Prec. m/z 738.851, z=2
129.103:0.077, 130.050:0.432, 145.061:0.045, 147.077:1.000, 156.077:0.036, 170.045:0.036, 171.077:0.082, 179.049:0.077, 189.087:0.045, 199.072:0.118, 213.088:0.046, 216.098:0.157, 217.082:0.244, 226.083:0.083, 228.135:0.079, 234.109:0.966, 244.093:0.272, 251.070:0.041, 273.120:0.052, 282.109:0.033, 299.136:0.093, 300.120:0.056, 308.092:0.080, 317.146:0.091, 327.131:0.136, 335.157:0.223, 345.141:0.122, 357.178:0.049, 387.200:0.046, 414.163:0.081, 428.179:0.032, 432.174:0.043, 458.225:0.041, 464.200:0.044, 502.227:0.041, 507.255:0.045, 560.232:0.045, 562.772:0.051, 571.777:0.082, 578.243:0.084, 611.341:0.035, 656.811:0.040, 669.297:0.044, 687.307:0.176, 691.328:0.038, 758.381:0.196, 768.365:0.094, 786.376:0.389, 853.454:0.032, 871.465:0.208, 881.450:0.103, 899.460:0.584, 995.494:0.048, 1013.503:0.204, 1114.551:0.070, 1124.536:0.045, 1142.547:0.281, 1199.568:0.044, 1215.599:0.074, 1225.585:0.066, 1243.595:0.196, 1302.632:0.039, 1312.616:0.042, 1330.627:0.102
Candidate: ETRDGQVINETSQ 99%
Modified residues: none; Formula: C58H97N19O26; Calculated mass: 1475.6852 Da; Intensity explained: 89%; From protein: Vimentin (Vim, P20152); Location: 448-460; Residues whose order the peaks leave open: E1-R3, G5-Q6
Annotated peaks: y1-NH3 = 130.050 | y1 = 147.077 | internal TS-H2O = 171.077 | internal TS = 189.087 | b2-H2O = 213.088 | y2-H2O = 216.098 | y2-NH3 = 217.082 | internal NE-H2O = 226.083 | internal QV = 228.135 | y2 = 234.109 | internal NE = 244.093 | y3-H2O = 317.146 | internal NET-H2O = 327.131 | y3 = 335.157 | internal NET = 345.141 | internal INE = 357.178 | b3 = 387.200 | internal NETS = 432.174 | internal INET = 458.225 | y4 = 464.200 | b4 = 502.227 | b9^2 = 507.255 | y5-H2O = 560.232 | b10-H2O^2 = 562.772 | b10^2 = 571.777 | y5 = 578.243 | b12-H2O^2 = 656.811 | b6-H2O = 669.297 | b6 = 687.307 | y6 = 691.328 | a7 = 758.381 | b7-H2O = 768.365 | b7 = 786.376 | a8 = 871.465 | b8-H2O = 881.450 | b8 = 899.460 | b9-H2O = 995.494 | b9 = 1013.503 | a10 = 1114.551 | b10-H2O = 1124.536 | b10 = 1142.547 | a11 = 1215.599 | b11-H2O = 1225.585 | b11 = 1243.595 | a12 = 1302.632 | b12-H2O = 1312.616 | b12 = 1330.627

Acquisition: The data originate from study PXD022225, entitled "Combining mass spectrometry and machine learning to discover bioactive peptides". Sampled organism(s): Mus musculus. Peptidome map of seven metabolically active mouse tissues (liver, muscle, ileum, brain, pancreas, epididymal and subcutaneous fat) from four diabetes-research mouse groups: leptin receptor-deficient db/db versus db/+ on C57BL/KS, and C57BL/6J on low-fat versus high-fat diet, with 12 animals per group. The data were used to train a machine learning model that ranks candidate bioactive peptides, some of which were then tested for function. No protease digestion was performed before the peptides were measured. Frag. method: HCD.